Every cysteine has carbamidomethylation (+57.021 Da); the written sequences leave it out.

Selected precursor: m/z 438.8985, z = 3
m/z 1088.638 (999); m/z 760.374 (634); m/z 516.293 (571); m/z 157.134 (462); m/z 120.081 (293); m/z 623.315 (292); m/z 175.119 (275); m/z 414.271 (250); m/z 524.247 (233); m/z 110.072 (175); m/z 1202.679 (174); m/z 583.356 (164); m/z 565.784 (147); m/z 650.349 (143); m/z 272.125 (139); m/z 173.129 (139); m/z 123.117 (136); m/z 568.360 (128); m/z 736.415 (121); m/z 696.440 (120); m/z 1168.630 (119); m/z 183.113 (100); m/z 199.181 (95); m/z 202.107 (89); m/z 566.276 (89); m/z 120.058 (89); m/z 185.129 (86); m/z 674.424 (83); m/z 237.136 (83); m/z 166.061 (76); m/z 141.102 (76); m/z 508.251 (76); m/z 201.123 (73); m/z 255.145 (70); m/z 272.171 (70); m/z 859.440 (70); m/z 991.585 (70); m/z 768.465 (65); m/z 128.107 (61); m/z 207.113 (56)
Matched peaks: 175.119: y1; 524.247: y4; 623.315: y5; 760.374: y6; 859.440: y7; 565.784: y10 2+; 185.129: b2; 157.134: a2; 272.125: int. GDV; 110.072: imm. H; 120.081: imm. F
Top candidate: ALGDVVHVFSDR
Match confidence: 99%
Alternatives: none
Mods: none
Formula: C58H91N17O18
Precursor mass error: +0.7 ppm
Share of listed intensity explained: 39%
From protein: Transcription initiation protein, putative (30M24.65, Q586U1)
Location: 503-514
Order not shown by the fragments: A1-L2, G3-V5, F9-D11

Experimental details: Source species: Trypanosoma brucei. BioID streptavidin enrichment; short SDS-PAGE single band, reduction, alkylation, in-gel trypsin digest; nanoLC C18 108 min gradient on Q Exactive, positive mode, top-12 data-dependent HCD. Experimental condition: material: cells; time: bloodstream form. The protease here was trypsin. Run on Q Exactive. Fragment peaks have been charge-reduced to 1+ wherever their charge could be determined.